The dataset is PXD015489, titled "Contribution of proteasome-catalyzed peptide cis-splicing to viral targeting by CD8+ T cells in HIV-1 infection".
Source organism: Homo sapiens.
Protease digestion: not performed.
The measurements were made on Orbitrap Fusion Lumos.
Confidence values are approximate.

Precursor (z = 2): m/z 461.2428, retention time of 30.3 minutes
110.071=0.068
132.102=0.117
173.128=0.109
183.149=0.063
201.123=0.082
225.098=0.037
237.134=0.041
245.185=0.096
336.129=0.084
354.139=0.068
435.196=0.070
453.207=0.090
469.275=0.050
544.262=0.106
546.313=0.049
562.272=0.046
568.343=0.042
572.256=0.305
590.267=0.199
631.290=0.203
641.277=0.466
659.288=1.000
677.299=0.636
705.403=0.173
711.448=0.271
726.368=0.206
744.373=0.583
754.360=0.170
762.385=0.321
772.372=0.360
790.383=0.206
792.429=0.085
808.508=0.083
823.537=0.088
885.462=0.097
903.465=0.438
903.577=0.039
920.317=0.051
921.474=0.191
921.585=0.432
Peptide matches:
1) ESHVHSLL [secure, 99%]
Modified residues: none; Elemental formula: C40H64N12O13; Theoretical neutral mass: 920.4716 Da; Precursor mass error: -0.6 ppm; Explained intensity: 57%; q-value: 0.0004; Measured neutral mass: 920.471 Da; Residues the ladder does not order: none
Explained peaks: 132.102: y1 | 245.185: y2 | 469.275: y4 | 568.343: y5 | 705.403: y6 | 792.429: y7 | 354.139: b3 | 453.207: b4 | 590.267: b5 | 677.299: b6 | 790.383: b7 | 336.129: b3-18 | 435.196: b4-18 | 572.256: b5-18 | 659.288: b6-18 | 772.372: b7-18 | 562.272: a5 | 762.385: a7 | 921.474: p | 173.128: internal-SL-28 | 201.123: internal-SL | 225.098: internal-SH | 237.134: internal-HV | 110.071: immonium H